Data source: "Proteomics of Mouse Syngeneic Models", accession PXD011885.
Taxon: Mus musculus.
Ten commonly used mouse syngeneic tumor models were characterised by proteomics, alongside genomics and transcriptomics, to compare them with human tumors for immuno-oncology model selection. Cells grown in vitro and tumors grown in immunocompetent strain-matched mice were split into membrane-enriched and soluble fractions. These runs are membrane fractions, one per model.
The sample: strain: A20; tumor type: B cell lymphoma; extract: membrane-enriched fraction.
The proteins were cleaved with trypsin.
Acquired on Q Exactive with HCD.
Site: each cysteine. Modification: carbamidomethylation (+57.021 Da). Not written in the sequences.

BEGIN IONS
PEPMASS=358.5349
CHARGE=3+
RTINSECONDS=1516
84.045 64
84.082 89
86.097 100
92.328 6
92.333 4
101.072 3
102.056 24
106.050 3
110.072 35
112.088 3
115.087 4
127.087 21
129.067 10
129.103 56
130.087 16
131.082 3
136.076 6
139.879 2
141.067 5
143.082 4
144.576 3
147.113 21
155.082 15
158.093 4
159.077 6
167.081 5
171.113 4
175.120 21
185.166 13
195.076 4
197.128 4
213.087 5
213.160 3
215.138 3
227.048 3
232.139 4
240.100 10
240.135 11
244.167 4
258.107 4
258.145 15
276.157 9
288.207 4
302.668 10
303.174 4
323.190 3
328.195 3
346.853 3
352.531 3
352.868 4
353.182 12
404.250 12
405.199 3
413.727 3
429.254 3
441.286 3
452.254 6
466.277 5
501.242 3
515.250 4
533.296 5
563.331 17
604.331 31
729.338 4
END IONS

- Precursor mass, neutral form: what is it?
  First m/z − 1.00728, then × 3: 1072.583 Da.

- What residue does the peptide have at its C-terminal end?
  Lysine (K)

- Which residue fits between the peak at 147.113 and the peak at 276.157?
  The residue matching the gap of 129.044 is glutamate (E), residue mass 129.043.

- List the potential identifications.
  QEIVAEKEK (99%)

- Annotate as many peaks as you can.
  84.045 imm(E-H2O) | 84.082 imm(K-NH3) | 86.097 imm(L/I) | 101.072 a1 | 102.056 imm(E) | 129.103 y1-H2O | 130.087 y1-NH3 | 147.113 y1 | 240.100 b2-H2O | 258.107 b2 | 258.145 y2-H2O | 276.157 y2 | 302.668 y5(2+) | 352.531 p-H2O(3+) | 352.868 p-H2O(3+)+i | 353.182 b3-H2O | 404.250 y3 | 452.254 b4-H2O | 533.296 y4 | 604.331 y5

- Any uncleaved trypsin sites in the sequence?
  The missed-cleavage count is 1, with no cut after K7.